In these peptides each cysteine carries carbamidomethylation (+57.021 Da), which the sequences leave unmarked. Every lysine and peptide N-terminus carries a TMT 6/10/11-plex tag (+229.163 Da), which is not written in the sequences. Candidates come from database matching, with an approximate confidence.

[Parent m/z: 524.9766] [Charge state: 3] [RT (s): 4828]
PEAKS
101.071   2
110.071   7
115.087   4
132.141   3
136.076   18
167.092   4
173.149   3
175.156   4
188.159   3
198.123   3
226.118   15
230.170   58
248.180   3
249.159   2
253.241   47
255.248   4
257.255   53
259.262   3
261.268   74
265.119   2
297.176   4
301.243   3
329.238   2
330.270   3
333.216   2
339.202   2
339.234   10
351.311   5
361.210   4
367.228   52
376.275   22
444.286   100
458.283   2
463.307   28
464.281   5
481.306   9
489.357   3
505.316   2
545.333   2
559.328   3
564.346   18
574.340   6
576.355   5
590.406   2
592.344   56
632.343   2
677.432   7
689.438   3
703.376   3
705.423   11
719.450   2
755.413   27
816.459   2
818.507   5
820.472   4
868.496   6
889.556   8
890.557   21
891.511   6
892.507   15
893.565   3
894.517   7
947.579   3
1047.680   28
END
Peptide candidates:
1. HPQLIYESK: tentative
2. HPQLLYESK: tentative
Mass alone cannot separate the I and L versions.
Observed mass: 1571.908 Da
Ions assigned for the first candidate: 101.071 Q immonium, 110.071 H immonium, 136.076 Y immonium, 230.170 intact tag, 339.202 int. PQL, 339.234 a1, 367.228 b1, 376.275 y1, 463.307 y2, 464.281 b2, 564.346 a3, 574.340 y3-H2O, 592.344 b3, 677.432 a4, 705.423 b4, 755.413 y4, 818.507 b5, 868.496 y5

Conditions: Taxonomy: Mytilus galloprovincialis. Recorded for this sample: run type: fraction series; material: gills; mixed conditions: control, solvent control (acetone) and TDCPP 10 µg/L at 7 and 28 days; extract: high pH reversed-phase peptide fraction; fraction: fraction 5. The protein sample was treated with trypsin for digestion. Instrument for these spectra: LTQ Orbitrap Elite.